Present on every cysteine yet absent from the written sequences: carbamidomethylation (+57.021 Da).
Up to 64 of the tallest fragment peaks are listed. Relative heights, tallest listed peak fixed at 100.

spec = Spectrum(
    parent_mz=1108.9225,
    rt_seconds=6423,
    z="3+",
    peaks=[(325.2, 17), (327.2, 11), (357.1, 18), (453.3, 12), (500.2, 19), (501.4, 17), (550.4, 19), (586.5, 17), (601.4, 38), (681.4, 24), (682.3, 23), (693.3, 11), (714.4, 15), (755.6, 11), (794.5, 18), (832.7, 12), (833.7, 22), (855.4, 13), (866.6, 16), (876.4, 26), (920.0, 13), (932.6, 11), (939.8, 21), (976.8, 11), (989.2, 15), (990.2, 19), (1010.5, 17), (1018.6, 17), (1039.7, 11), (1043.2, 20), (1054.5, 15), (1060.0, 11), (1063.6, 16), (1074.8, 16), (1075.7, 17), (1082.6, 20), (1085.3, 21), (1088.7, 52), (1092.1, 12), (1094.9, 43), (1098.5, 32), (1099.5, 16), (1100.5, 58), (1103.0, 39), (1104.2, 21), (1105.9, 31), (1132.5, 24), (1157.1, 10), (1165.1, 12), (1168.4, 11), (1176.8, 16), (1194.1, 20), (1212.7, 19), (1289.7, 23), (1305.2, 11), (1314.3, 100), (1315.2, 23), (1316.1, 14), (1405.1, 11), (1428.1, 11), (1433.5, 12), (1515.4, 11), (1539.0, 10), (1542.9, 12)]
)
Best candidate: AGLTQDLPPAATPGRFDEVVLISDFLTPLDR 90%
Monoisotopic mass: 3323.7402 Da | Intensity explained: 28% | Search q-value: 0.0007 | Observed mass: 3323.746 Da
Fragment annotation:
* 325.2 = b4-H2O
* 453.3 = b5-H2O
* 500.2 = y4
* 586.5 = b6
* 601.4 = y5
* 681.4 = b7-H2O
* 714.4 = y6
* 855.4 = b17^2+
* 866.6 = y15^2+
* 876.4 = y24^3+ or b9-NH3
* 920.0 = b18^2+
* 1063.6 = y9
* 1094.9 = y19^2+
* 1103.0 = p-H2O^3+
* 1176.8 = y10
* 1289.7 = y11
* 1428.1 = y26^2+

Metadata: organism=Methylorubrum extorquens PA1. Sample conditions: strain: PA1; material: bacterial cells. The sample was digested using trypsin. Instrument and fragmentation method: Orbitrap Fusion, HCD. Fragment m/z values are accurate only to about 0.5.